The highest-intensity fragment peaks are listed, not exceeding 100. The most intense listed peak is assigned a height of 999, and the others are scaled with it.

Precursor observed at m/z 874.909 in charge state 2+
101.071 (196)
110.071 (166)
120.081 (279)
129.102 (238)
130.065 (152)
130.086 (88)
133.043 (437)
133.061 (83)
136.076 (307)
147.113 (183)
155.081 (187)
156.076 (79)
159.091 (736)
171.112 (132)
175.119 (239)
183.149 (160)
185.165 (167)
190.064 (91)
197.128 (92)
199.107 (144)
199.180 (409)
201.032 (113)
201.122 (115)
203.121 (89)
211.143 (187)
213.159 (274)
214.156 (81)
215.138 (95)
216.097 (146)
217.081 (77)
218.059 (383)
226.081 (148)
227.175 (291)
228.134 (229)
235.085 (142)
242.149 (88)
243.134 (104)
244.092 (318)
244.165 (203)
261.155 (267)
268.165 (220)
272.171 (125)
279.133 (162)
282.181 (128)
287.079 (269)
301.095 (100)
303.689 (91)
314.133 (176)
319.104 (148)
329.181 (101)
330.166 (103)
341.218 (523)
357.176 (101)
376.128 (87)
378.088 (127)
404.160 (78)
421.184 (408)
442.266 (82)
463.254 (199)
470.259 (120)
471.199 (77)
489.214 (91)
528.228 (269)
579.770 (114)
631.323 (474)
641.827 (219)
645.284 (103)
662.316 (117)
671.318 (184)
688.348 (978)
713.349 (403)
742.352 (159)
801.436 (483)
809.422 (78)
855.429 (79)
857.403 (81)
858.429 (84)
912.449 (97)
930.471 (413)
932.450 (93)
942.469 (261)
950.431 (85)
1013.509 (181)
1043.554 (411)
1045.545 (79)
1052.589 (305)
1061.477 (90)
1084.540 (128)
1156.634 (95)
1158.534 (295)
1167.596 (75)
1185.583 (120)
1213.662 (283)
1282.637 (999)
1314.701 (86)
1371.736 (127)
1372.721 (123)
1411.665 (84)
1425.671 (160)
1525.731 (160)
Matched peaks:
* 147.11 = y1 +K
* 261.16 = y2 +N
* 421.18 = y3 +C(+57.02)
* 631.32 = y5 +PL
* 688.35 = y6 +G
* 801.44 = y7 +L
* 930.47 = y8 +E
* 1043.55 = y9 +L
* 1156.63 = y10 +L
* 1213.66 = y11 +G
* 1314.70 = y12 +T
* 1371.74 = y13 +G
* 218.06 = b2 +GC(+57.02)
* 378.09 = b3 +C(+57.02)
* 1061.48 = b10
* 129.10 = y1-H2O
* 130.09 = y1-NH3
* 404.16 = y3-NH3
* 671.32 = y6-NH3
* 912.45 = y8-H2O
* 190.06 = a2
* 216.10 = int(GTG)
* 268.17 = int(LGP)
* 301.10 = int(C(+57.02)GT-H2O)
* 319.10 = int(C(+57.02)GT)
* 329.18 = int(GTGL)
* 376.13 = int(C(+57.02)GTG)
* 133.04 = imm C(cam)
Top candidate: GC(+57.02)C(+57.02)GTGLLELGPLC(+57.02)NK
Chance of being right: 99%
PTMs: carbamidomethylation on C2, carbamidomethylation on C3 and carbamidomethylation on C14; Theoretical neutral mass: 1747.8055 Da; Residues whose order the peaks leave open: G1-C2, P12-L13

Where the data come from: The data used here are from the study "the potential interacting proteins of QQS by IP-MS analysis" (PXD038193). organism=Arabidopsis thaliana. Anthers at flower stages 12-15 were collected; proteins were immunoprecipitated via the FLAG or GFP tag and analysed by LC-MS/MS on an LTQ instrument. Recorded for this sample: material: anthers; time: flower stage 12-15; genotype: wild type; extract: anti-FLAG immunoprecipitation. Peptides were generated by digestion with trypsin. Instrument used: LTQ. Fragmentation used: HCD.